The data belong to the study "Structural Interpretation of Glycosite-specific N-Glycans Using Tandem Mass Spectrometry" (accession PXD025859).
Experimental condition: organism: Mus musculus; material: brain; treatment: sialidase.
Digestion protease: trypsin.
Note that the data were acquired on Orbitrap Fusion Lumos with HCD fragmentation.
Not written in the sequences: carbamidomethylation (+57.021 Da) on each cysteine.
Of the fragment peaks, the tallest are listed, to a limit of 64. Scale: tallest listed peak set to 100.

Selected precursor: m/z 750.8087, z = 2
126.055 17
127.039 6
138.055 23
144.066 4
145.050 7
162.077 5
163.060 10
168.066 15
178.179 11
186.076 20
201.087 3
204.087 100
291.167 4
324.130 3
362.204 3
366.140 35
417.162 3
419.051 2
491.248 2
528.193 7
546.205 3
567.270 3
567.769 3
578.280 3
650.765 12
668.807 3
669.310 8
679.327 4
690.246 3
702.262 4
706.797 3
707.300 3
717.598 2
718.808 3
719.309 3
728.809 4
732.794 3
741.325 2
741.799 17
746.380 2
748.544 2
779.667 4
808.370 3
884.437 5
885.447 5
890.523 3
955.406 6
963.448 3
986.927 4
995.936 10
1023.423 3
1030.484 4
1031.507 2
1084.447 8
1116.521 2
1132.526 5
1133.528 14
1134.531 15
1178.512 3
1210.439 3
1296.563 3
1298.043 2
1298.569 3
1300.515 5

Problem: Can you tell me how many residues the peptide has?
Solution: 14 residues in total.

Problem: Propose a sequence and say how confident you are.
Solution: AESEEM(ox)ETSQ(deam)AGSK
Posterior probability: 99%

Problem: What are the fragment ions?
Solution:
ion	m/z
parent-H2O++	741.799
y12++	650.765
y10	1084.447
b5-H2O	528.193
y9	955.406
y12	1300.515
y7	679.327
y3	291.167
y8	808.370
y4	362.204
parent-CH4SO++ 13C	719.309
b11	1210.439
y6	578.280
b5	546.205
parent-CH4SO++	718.808
b4	417.162
b2	201.087
y5	491.248

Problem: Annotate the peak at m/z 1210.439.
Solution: The identity of the m/z 1210.439 peak is b11: the first 11 residues (AESEEMETSQA), charge 1+.